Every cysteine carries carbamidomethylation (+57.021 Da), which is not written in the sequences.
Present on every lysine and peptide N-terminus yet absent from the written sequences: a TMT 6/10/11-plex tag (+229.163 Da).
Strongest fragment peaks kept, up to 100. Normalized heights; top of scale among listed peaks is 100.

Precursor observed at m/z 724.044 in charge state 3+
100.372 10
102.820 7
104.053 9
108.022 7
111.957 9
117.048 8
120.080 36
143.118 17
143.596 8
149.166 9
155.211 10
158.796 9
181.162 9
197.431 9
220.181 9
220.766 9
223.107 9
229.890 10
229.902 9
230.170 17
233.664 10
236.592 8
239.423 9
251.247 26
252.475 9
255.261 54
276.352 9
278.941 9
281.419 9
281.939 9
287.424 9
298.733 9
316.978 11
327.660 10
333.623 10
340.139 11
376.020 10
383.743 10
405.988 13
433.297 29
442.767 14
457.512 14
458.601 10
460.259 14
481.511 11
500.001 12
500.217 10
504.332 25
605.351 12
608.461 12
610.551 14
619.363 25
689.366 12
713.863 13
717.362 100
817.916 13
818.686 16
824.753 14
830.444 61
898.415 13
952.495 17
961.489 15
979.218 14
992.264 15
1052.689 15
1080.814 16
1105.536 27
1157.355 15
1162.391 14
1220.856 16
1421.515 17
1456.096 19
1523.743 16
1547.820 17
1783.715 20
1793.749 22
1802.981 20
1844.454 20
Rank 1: TEQELMSGIEGFDAGK
Conf.: confident, 99%
Mods: only the fixed ones
Calculated mass: 2169.1029 Da
Matched intensity: 32%
Precursor neutral mass: 2169.110 Da
What each peak is:
y2 +GK 433.297
y3 +A 504.332
y4 +D 619.363
y7 +EGF 952.495
b2 +TE 460.259
b4 +QE 717.362
b5 +L 830.444
b6 +M 961.489
b8 +SG 1105.536
a4 689.366
immonium M 104.053
immonium F 120.080
whole tag 230.170

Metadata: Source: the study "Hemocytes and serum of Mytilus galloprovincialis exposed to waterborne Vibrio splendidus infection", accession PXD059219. This one is from Mytilus galloprovincialis. Experimental condition: run type: fraction series; material: hemocytes; tmt mix: 5 control and 5 Vibrio splendidus infected pools; fraction: high pH fraction 4. The sample was digested using trypsin. Instrument | LTQ Orbitrap Elite.